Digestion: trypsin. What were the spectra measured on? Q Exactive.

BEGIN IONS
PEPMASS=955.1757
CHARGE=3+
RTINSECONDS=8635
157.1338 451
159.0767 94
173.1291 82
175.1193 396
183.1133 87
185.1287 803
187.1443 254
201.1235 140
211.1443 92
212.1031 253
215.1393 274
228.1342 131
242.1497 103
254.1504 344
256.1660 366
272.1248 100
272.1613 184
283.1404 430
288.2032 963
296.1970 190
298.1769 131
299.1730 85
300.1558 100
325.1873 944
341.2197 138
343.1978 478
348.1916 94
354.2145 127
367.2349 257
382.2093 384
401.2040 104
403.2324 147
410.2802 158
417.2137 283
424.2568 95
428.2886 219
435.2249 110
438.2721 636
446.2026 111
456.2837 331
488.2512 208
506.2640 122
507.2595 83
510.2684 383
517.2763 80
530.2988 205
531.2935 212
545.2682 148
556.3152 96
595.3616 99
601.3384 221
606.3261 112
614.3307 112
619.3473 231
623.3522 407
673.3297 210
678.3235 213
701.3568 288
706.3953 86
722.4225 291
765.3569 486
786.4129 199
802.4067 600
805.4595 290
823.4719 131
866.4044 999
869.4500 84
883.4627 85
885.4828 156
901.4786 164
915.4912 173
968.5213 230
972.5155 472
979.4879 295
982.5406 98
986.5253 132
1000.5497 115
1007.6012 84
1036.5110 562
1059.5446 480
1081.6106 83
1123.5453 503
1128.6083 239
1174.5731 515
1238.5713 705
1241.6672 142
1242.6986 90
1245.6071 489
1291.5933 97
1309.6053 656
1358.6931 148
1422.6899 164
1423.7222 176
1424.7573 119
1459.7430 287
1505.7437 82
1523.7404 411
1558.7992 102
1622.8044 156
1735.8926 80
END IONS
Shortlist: {"ALASIYPNAVQLVTLADSGITSM(+15.99)QDLR": "99%"}
Modifications: oxidation on M23 | Elemental formula: C124H207N33O42S | Explained intensity: 80% | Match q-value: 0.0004 | Measured neutral mass: 2862.505 Da | Order not fixed by the main ion series: A1-L2, P7-A9
Ions assigned: 866.4044 [y7], 288.2032 [y2], 325.1873 [b4-H2O], 185.1287 [b2], 1238.5713 [y11], 1309.6053 [y12], 438.2721 [b5-H2O], 802.4067 [y7-CH4SO], 1036.5110 [y9], 1174.5731 [y11-CH4SO], 1123.5453 [y10], 1245.6071 [y12-CH4SO], 765.3569 [y6], 1059.5446 [y10-CH4SO], 343.1978 [b4], 972.5155 [y9-CH4SO], 157.1338 [a2], 283.1404 [int. PNA], 1523.7404 [y14], 623.3522 [int. PNAVQL], 175.1193 [y1], 382.2093 [int. PNAV], 510.2684 [int. PNAVQ], 256.1660 [b3], 254.1504 [int. LAS-H2O], 456.2837 [b5], 979.4879 [y8], 701.3568 [y6-CH4SO], 1459.7430 [y14-CH4SO], 215.1393 [int. TL], 187.1443 [int. TL-CO], 212.1031 [int. PN], 1128.6083 [b11], 619.3473 [b6], 601.3384 [b6-H2O], 428.2886 [a5], 678.3235 [y5], 531.2935 [y4], 488.2512 [int. IYPN], 272.1613 [int. LAS], 915.4912 [y8-CH4SO], 901.4786 [b9], 1422.6899 [y13], 1622.8044 [y15], 1358.6931 [y13-CH4SO], 403.2324 [y3], 201.1235 [int. SI], 341.2197 [int. VQL], 228.1342 [int. VQ], 1000.5497 [b10], 614.3307 [y5-CH4SO], 446.2026 [int. YPNA], 435.2249 [int. ASIY], 401.2040 [int. TLAD], 242.1497 [int. QL], 1558.7992 [y15-CH4SO], 300.1558 [int. LAD], 982.5406 [b10-H2O], 1291.5933 [y12-H2O], 159.0767 [int. AS], 183.1133 [int. SI-H2O], 299.1730 [int. AVQ], 883.4627 [b9-H2O], 173.1291 [int. SI-CO], 1735.8926 [y16]